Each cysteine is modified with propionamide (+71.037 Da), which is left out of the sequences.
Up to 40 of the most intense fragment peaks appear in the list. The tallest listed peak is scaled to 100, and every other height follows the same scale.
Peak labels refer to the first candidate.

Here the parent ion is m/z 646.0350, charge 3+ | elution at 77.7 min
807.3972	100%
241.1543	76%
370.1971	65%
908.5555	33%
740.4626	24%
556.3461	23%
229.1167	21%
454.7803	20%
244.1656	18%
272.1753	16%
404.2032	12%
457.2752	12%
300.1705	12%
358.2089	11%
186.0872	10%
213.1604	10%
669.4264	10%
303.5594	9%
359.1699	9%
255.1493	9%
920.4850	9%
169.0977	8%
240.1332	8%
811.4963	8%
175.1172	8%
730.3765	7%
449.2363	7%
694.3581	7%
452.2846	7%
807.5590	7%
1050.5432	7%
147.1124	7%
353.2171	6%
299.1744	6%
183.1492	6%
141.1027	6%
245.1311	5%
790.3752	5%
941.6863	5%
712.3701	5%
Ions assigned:
y1	147.1124
y2	244.1656
y3	358.2089
y4	457.2752
y5	556.3461
y6	669.4264
y7	740.4626
y8	811.4963
y9	908.5555
y9 2+	454.7803
b2	300.1705
b6	730.3765
b6-H2O	712.3701
a2	272.1753
int. PAA	240.1332
int. PAAI	353.2171
int. PAAIV	452.2846
Peptide candidates: {"WLISTELGQPAAIVVNPK": "99%"}
PTMs: none | Intensity explained: 36% | Backbone bonds with an ion: 11 of 17 | Source protein: Low-density lipoprotein receptor-related protein 2 (LRP2, F1N6H1) | Position in protein: 4175-4192 | Observed mass: 1935.083 Da

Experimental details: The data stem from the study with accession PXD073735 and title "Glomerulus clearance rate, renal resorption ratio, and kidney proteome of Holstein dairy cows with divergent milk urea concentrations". Taxon: Bos taurus. Recorded for this sample: strain: German Holstein; material: kidney cortex and medulla; medium: total mixed ration, 15% crude protein. The enzyme used for digestion was trypsin. The measurements were made on Q Exactive HF.